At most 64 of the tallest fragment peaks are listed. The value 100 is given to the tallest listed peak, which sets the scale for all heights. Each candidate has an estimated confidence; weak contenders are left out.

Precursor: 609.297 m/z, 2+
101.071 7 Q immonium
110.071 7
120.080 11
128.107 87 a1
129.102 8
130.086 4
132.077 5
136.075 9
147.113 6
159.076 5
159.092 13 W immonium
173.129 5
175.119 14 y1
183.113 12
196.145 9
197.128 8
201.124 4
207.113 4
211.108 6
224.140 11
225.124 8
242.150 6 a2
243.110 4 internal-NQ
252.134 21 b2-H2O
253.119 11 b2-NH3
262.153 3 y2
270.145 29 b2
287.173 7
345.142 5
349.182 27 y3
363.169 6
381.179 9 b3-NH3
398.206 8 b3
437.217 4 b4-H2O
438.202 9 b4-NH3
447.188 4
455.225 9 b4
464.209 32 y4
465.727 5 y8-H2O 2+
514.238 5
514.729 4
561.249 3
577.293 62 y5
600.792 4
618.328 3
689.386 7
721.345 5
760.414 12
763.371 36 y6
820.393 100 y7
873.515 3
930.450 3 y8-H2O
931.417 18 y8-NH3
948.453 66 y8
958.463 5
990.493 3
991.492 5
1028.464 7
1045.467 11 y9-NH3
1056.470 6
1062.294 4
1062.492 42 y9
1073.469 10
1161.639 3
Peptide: (ac)-INQGWLDSSR (99%)
Matched intensity: 74%; Backbone bonds with an ion: 9 of 9; Taxon: Homo sapiens; Measured neutral mass: 1216.579 Da; Order not fixed by the main ion series: none

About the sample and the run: The biological material was derived from Homo sapiens. The digestion used trypsin. Fragmentation: HCD.